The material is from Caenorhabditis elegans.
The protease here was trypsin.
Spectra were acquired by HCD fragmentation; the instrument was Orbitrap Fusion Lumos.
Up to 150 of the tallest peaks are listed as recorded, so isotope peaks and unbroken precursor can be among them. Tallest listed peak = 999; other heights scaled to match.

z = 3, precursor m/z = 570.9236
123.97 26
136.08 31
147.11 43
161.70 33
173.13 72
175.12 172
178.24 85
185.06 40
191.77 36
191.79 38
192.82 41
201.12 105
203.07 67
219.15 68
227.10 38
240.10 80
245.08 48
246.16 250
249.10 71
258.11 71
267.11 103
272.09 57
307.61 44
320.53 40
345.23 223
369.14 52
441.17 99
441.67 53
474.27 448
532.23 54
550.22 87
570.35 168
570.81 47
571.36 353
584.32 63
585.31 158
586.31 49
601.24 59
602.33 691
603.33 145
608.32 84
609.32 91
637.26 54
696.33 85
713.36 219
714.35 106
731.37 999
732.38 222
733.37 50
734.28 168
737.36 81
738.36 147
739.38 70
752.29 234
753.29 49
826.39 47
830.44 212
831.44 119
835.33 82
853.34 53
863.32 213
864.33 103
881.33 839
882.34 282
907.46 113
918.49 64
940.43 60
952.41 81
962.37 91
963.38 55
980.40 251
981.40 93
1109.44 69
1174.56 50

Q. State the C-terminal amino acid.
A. R, that is, arginine.

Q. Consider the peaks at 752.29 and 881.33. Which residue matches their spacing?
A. Subtraction gives 129.04, which matches the residue mass of glutamate (E) (129.04).

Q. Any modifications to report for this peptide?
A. None to report.

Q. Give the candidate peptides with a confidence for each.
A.
1. EHGPESDEVEQEVAR (firm)

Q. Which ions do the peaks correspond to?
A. y_6 (731.37), b_8 (881.33), y_5 (602.33), y_4 (474.27), b_8 M+1 (882.34), b_9 (980.40), y_2 (246.16), b_7 (752.29), y_3 (345.23), y_6 M+1 (732.38), y_6-H2O (713.36), b_8-H2O (863.32), y_7 (830.44), y_1 (175.12), b_7-H2O (734.28), y_5-NH3 (585.31), y_5 M+1 (603.33), y_7 M+1 (831.44), y_6-NH3 (714.35), b_2 (267.11), b_8-H2O M+1 (864.33), b_8++ (441.17), b_9 M+1 (981.40), a_9 (952.41), internal EQ-H2O (240.10), internal EQ (258.11), b_2-H2O (249.10), b_10 (1109.44), internal SD (203.07), y_5-H2O (584.32), b_6 (637.26), b_8++ M+1 (441.67), a_8 (853.34), y_6 M+2 (733.37), y_5-NH3 M+1 (586.31), b_7 M+1 (753.29), internal DE (245.08), internal SD-H2O (185.06), internal PE (227.10)

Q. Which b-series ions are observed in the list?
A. b2, b6, b7, b8, b9 and b10.

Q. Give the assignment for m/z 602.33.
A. That's y_5 at m/z 602.33, in other words the last 5 residues (QEVAR), charge 1+.

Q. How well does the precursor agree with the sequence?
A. The error is -0.2 ppm, given a calculated m/z of 570.9237.

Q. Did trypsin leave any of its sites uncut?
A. None.